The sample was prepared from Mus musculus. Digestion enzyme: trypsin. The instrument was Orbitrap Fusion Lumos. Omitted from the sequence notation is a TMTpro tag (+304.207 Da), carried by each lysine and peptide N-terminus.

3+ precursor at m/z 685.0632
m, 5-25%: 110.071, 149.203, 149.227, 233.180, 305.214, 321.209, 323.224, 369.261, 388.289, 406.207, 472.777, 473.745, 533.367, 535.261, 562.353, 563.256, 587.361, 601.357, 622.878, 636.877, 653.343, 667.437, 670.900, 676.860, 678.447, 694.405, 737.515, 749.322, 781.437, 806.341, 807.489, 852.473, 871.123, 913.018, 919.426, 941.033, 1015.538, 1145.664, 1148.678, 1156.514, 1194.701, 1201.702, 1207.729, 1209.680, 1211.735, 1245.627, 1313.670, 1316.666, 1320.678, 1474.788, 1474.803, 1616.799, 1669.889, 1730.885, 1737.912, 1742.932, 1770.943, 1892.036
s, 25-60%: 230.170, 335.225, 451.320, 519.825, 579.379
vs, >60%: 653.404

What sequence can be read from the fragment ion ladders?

With a charge of 3+, the precursor at m/z 685.0632 amounts to 2052.168 Da as a neutral molecule.

y series, read from the C-terminus, starting from water plus a proton (19.018):
y1 451.320: +432.302 = K(+304.21)
y2 579.379: +128.059 = Q
y3 694.405: +115.026 = D
y4 781.437: +87.032 = S
y5 852.473: +71.036 = A
y6 1015.538: +163.065 = Y
y8 1245.627: +230.089 = tentatively E + T, or M + V, order unknown
y9 1316.666: +71.039 = A
Step from the final y ion to the whole peptide (MH+): 736.51 = K(+304.21) with the terminal +304.21

Stepping through the b ions from the N-terminus, beginning from a proton (1.007):
b1 737.515: +736.508 = K(+304.21) with the terminal +304.21
b? 1201.702: +464.187 = a stretch of undetermined residues
b? 1474.803: +273.101 = tentatively S + W, order unknown
Beyond the last b ion, up to the whole peptide (MH+, less water): 560.36 = tentatively K(+304.21) + Q, order unknown

Result: KA{230.089}YASDQK, incomplete where a mass is shown.

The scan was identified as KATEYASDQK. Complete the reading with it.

TE weighs 230.090, for the gap of 230.089.
Peptide mass: 2052.167 Da (calculated).

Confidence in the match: 99%
What each peak is: 451.32 (y1 +K); 579.38 (y2 +Q); 694.41 (y3 +D); 781.44 (y4 +S); 852.47 (y5 +A); 1015.54 (y6 +Y); 1245.63 (y8 +TE); 1316.67 (y9 +A); 737.52 (b1 +K); 369.26 (b1²⁺); 519.83 (b4²⁺ +ATE); 1201.70 (b5 +Y); 601.36 (b5²⁺); 636.88 (b6²⁺ +A); 1474.80 (b8 +SD); 562.35 (y2-NH3); 305.21 (tag ion)